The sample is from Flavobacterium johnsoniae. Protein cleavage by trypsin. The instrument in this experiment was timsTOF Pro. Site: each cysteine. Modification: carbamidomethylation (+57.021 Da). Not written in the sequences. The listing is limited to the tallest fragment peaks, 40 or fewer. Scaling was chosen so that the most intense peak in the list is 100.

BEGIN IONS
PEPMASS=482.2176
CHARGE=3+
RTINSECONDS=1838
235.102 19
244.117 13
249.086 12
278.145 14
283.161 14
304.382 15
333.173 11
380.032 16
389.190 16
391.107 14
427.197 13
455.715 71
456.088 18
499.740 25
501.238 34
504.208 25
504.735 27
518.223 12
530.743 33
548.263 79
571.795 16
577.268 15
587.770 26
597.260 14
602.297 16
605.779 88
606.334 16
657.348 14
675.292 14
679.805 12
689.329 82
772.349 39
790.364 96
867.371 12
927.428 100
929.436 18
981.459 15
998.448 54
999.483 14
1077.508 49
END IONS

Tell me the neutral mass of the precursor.
1443.631 Da, found by subtracting 1.00728 from the m/z and multiplying the difference by 3.

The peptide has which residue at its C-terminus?
R = arginine.

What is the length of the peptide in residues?
It contains 12 residues.

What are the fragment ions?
{"y3": 501.238, "y4": 602.297, "y5": 689.329, "y6": 790.364, "y7": 927.428, "y8++": 499.740, "y9++": 548.263, "y10++": 605.779, "b5": 518.223, "y6-H2O": 772.349, "y7-NH3++": 455.715, "y8-NH3": 981.459, "y9-H2O": 1077.508, "y10-NH3++": 597.260}

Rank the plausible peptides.
SFDPAHTSTYYR (prob. 0.90)

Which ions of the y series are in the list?
y3, y4, y5, y6, y7, y8, y9 and y10.

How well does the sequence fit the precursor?
Taking 482.2212 as the calculated m/z, the error equals -7.6 ppm.